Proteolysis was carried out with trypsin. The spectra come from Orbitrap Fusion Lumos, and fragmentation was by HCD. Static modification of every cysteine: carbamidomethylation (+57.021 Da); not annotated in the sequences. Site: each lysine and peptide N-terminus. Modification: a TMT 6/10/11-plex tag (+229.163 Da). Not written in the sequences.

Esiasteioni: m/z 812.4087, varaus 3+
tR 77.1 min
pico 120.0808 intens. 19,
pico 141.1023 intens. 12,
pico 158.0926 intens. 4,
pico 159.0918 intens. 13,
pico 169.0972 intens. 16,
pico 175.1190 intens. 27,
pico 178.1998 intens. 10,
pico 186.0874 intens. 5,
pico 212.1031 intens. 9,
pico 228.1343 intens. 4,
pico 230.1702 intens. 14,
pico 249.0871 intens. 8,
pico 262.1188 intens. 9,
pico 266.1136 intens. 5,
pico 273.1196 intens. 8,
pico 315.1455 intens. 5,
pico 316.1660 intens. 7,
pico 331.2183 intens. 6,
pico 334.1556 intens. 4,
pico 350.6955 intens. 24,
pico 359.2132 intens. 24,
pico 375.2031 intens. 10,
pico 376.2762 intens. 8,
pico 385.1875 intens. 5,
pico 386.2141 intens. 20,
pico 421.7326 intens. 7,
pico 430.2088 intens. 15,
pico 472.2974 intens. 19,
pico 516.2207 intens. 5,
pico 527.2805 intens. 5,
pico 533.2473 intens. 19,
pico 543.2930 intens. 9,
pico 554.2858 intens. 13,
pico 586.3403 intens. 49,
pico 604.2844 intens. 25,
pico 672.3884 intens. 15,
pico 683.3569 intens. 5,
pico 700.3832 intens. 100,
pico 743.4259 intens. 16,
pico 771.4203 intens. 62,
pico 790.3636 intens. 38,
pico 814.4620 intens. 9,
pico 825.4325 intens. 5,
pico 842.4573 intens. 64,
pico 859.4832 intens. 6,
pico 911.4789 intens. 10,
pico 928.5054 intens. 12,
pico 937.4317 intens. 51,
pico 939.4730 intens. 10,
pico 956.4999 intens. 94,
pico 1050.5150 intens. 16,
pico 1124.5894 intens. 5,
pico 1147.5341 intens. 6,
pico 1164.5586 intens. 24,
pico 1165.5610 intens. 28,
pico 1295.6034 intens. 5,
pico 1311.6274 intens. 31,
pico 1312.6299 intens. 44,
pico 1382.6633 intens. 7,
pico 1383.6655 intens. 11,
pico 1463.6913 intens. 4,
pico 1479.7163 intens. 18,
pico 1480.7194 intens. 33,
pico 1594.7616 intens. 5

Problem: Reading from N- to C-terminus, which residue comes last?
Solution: Arginine, i.e. R.

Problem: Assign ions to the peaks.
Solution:
y1 +R 175.1190
y4 +GWD 533.2473
y5 +A 604.2844
y6 +W 790.3636
y7 +F 937.4317
y8 +L 1050.5150
y9 +N 1164.5586
y10 +F 1311.6274
y11 +A 1382.6633
y12 +P 1479.7163
b1 +E 359.2132
b2 +L 472.2974
b3 +N 586.3403
b4 +N 700.3832
b5 +A 771.4203
b6 +A 842.4573
b7 +N 956.4999
b9 +PA 1124.5894
y1-NH3 158.0926
y2-NH3 273.1196
y4-NH3 516.2207
y9-NH3 1147.5341
b4-NH3 683.3569
b6-NH3 825.4325
b7-NH3 939.4730
a1 331.2183
a4 672.3884
a5 743.4259
a6 814.4620
a7 928.5054
internal PA-CO 141.1023
internal PA 169.0972
internal NA 186.0874
internal NP 212.1031
internal LN 228.1343
internal FN 262.1188
internal WAG 315.1455
internal PAF 316.1660
internal FW 334.1556
internal FNL 375.2031
internal NPAF 430.2088
internal PAFNL 543.2930
imm(F) 120.0808
imm(W) 159.0918
intact tag 230.1702
y9 M+1 1165.5610
y10 M+1 1312.6299
y11 M+1 1383.6655

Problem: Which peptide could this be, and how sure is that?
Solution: ELNNAANPAFNLFWAGWDR - confident